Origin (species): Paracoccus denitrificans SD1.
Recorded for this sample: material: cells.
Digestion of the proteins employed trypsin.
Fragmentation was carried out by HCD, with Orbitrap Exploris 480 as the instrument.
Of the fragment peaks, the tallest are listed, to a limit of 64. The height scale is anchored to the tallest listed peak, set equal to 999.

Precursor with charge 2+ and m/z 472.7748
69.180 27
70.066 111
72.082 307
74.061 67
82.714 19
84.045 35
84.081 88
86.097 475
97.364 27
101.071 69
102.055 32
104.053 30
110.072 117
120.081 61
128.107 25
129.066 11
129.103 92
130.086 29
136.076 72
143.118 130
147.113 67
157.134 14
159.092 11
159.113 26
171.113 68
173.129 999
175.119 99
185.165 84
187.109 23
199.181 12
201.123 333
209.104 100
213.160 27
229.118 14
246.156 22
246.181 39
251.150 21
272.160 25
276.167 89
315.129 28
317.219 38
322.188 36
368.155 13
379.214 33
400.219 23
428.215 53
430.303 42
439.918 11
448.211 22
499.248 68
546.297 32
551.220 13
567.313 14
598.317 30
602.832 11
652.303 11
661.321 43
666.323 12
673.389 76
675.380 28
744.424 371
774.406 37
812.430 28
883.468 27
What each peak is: 147.113 y1; 246.181 y2; 317.219 y3; 430.303 y4; 673.389 y7; 744.424 y8; 201.123 b2; 272.160 b3; 400.219 b5; 129.103 y1-H2O; 130.086 y1-NH3; 74.061 a1; 173.129 a2; 101.071 internal-AG-CO; 129.066 internal-AG; 143.118 internal-VA-CO; 171.113 internal-VA; 229.118 internal-DL; 315.129 internal-AGAD; 72.082 immonium V; 84.081 immonium K-NH3; 86.097 immonium L/I
Sequence: TVAGADLAVK (0.99)
Molecular formula: C41H73N11O14 | Monoisotopic mass: 943.5338 Da | Matched intensity: 68% | Cleavages seen: 7 of 9 | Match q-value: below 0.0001 | Protein: Peptidoglycan-binding domain 1 protein (Pden_4743, A1BBB0) | Species: Paracoccus denitrificans | Stretches of unproven order: T1-V2, G4-A5